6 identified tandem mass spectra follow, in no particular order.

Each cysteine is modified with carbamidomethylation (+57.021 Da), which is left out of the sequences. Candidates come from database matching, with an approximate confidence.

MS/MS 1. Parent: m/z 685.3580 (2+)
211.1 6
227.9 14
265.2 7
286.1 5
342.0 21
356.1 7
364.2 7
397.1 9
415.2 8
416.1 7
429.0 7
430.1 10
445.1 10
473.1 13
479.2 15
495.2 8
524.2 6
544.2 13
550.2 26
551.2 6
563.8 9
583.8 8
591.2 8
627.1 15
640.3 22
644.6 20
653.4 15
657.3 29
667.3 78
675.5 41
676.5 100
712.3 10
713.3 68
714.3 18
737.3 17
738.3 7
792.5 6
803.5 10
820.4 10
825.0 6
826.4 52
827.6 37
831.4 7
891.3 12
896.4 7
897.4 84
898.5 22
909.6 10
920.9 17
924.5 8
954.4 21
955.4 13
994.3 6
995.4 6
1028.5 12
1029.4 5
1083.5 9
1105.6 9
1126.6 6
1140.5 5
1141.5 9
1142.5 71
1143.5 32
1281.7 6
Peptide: VQNMALYADVGGK[Label:2H(4)] (0.99)
Modified residues: a SILAC label on K13; Precursor error: +0.4 ppm; Explained intensity: 57%; Bonds covered: 9 of 12; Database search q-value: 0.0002; Source protein: Translocon-associated protein subunit delta (SSR4, P51571); Location: 61-73; Species: Homo sapiens
Identified fragments: 211.1 [b2-NH3], 265.2 [y3], 342.0 [b3], 364.2 [y4], 445.1 [a4], 473.1 [b4], 479.2 [y5], 544.2 [b5], 550.2 [y6], 551.2 [y6 isotope], 640.3 [b6-NH3], 657.3 [b6], 676.5 [precursor-H2O++], 713.3 [y7], 714.3 [y7 isotope], 820.4 [b7], 826.4 [y8], 891.3 [b8], 897.4 [y9], 898.5 [y9 isotope], 1028.5 [y10], 1029.4 [y10 isotope], 1105.6 [b10], 1142.5 [y11], 1143.5 [y11 isotope]

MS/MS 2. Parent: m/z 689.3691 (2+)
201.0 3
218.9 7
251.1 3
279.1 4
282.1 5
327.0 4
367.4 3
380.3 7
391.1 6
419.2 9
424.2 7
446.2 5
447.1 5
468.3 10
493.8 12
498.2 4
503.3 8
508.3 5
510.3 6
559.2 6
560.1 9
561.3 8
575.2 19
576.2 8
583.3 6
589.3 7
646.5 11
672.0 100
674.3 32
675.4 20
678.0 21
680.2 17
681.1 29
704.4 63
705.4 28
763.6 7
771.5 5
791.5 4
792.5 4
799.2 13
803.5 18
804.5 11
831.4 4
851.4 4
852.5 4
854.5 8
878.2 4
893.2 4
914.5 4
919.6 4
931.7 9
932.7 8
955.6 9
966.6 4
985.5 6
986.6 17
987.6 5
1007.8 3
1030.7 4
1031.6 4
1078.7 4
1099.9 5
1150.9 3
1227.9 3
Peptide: IDAFQVPQEAQK[Label:2H(4)] (0.99)
Modified residues: a SILAC label on K12; Precursor error: -0.1 ppm; Explained intensity: 36%; Bonds covered: 6 of 11; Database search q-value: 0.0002; Source protein: Utrophin (UTRN, P46939); Location: 1368-1379; Species: Homo sapiens
Identified fragments: 201.0 [a2], 279.1 [y2], 282.1 [b3-H2O], 419.2 [a4], 575.2 [b5], 576.2 [b5 isotope], 589.3 [y5-H2O], 674.3 [b6], 680.2 [precursor-H2O++], 704.4 [y6], 705.4 [y6 isotope], 771.5 [b7], 803.5 [y7], 804.5 [y7 isotope], 914.5 [y8-NH3], 931.7 [y8], 1078.7 [y9]

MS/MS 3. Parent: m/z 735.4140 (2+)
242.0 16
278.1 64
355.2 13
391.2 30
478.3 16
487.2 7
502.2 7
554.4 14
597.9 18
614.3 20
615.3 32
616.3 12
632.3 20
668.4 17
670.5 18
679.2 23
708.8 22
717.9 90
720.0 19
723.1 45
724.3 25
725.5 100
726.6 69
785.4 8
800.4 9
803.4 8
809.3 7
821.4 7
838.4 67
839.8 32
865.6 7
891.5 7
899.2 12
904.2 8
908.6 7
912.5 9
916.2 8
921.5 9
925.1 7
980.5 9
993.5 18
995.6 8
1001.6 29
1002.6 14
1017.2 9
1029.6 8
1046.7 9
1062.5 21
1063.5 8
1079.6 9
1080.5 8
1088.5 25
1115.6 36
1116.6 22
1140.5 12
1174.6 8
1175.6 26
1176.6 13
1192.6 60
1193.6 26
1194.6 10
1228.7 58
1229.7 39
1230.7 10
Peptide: LQLNYLGNYIPR[Label:13C(6)] (0.99)
Modified residues: a heavy SILAC label on R12; Precursor error: +0.0 ppm; Explained intensity: 55%; Bonds covered: 9 of 11; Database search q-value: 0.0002; Source protein: Procollagen-lysine,2-oxoglutarate 5-dioxygenase 1 (PLOD1, Q02809); Location: 248-259; Species: Homo sapiens
Identified fragments: 242.0 [b2], 278.1 [y2], 355.2 [b3], 391.2 [y3], 554.4 [y4], 614.3 [b5-H2O], 615.3 [b5-NH3 or y10++], 632.3 [b5], 668.4 [y5], 725.5 [y6], 785.4 [b7-NH3], 821.4 [y7-NH3], 838.4 [y7], 1001.6 [y8], 1002.6 [y8 isotope], 1062.5 [b9-NH3], 1063.5 [b9-NH3 isotope], 1079.6 [b9], 1115.6 [y9], 1116.6 [y9 isotope], 1174.6 [b10-H2O], 1175.6 [b10-NH3], 1176.6 [b10-NH3 isotope], 1192.6 [b10], 1193.6 [b10 isotope], 1228.7 [y10], 1229.7 [y10 isotope]

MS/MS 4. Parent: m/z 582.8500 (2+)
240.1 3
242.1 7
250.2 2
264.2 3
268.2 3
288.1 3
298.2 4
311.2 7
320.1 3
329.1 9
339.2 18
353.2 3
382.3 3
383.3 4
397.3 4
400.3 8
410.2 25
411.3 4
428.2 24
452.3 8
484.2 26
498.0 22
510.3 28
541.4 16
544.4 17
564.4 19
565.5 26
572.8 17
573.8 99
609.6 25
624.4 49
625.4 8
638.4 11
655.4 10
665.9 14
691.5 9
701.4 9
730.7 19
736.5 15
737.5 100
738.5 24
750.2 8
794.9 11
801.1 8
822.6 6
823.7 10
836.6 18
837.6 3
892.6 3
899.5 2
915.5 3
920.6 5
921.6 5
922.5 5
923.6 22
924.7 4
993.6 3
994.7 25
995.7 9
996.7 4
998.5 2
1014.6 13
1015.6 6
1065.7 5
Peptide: VAASVLNPYVK[Label:2H(4)] (0.99)
Modified residues: a SILAC label on K11; Precursor error: +0.2 ppm; Explained intensity: 63%; Bonds covered: 9 of 10; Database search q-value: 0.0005; Source protein: ATP synthase peripheral stalk subunit OSCP, mitochondrial (ATP5PO, P48047); Location: 74-84; Species: Homo sapiens
Identified fragments: 242.1 [b3], 250.2 [y2], 311.2 [b4-H2O], 329.1 [b4], 400.3 [a5], 410.2 [b5-H2O], 411.3 [b5-H2O isotope], 428.2 [b5], 498.0 [y9++], 510.3 [y4], 541.4 [b6], 573.8 [precursor-H2O++], 624.4 [y5], 625.4 [y5 isotope], 638.4 [b7-NH3], 655.4 [b7], 737.5 [y6], 738.5 [y6 isotope], 836.6 [y7], 837.6 [y7 isotope], 915.5 [b9], 923.6 [y8], 924.7 [y8 isotope], 994.7 [y9], 995.7 [y9 isotope], 1014.6 [b10], 1015.6 [b10 isotope], 1065.7 [y10]

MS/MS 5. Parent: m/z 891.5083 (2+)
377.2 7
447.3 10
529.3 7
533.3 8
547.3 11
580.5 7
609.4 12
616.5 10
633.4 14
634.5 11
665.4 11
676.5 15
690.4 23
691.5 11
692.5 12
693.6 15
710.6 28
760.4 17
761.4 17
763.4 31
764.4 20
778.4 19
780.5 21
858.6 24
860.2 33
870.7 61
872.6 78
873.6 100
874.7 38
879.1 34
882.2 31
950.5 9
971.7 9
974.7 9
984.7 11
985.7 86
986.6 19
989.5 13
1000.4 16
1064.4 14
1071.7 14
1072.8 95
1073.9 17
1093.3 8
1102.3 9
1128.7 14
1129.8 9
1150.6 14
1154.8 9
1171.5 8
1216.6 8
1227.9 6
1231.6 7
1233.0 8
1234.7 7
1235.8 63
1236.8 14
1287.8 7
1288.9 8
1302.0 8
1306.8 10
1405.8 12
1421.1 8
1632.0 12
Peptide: FLTNAYSPVQQGVIIK[Label:2H(4)] (0.99)
Modified residues: a SILAC label on K16; Precursor error: -0.3 ppm; Explained intensity: 37%; Bonds covered: 8 of 15; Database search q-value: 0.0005; Source protein: PiggyBac transposable element-derived protein 5 (PGBD5, Q8N414); Location: 414-429; Species: Homo sapiens
Identified fragments: 377.2 [y3], 529.3 [b5-H2O], 533.3 [y5], 547.3 [b5], 692.5 [b6-H2O], 710.6 [b6], 761.4 [y14++], 780.5 [b7-NH3], 882.2 [precursor-H2O++], 985.7 [y9], 986.6 [y9 isotope], 1072.8 [y10], 1073.9 [y10 isotope], 1231.6 [b11-H2O], 1235.8 [y11], 1236.8 [y11 isotope], 1306.8 [b12 or y12], 1405.8 [b13], 1421.1 [y13], 1632.0 [b15]

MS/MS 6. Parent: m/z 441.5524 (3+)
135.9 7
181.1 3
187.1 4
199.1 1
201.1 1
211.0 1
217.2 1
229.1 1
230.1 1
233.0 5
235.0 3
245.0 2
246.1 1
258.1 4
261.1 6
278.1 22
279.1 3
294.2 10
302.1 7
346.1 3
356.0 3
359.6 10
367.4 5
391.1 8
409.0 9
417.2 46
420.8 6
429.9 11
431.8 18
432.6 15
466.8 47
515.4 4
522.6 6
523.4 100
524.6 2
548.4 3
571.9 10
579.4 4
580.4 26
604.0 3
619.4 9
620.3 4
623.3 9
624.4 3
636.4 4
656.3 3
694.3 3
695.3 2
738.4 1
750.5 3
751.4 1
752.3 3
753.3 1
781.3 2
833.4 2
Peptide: YNLVDDGHDLR[Label:13C(6)] (0.99)
Modified residues: a heavy SILAC label on R11; Precursor error: -0.3 ppm; Explained intensity: 63%; Bonds covered: 9 of 10; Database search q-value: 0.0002; Source protein: Carboxyl-terminal PDZ ligand of neuronal nitric oxide synthase protein (NOS1AP, O75052); Location: 7-17; Species: Homo sapiens
Identified fragments: 181.1 [y1], 261.1 [b2-NH3], 278.1 [b2], 294.2 [y2], 302.1 [y5++], 359.6 [y6++], 409.0 [y3], 417.2 [y7++], 466.8 [y8++], 515.4 [b9++], 523.4 [y9++], 571.9 [b10++], 580.4 [y10++]

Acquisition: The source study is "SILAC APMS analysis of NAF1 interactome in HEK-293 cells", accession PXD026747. The biological source of the sample is Homo sapiens. Digest: trypsin. Note that the instrument was LTQ Orbitrap Elite. Fragment m/z values are accurate only to about 0.5.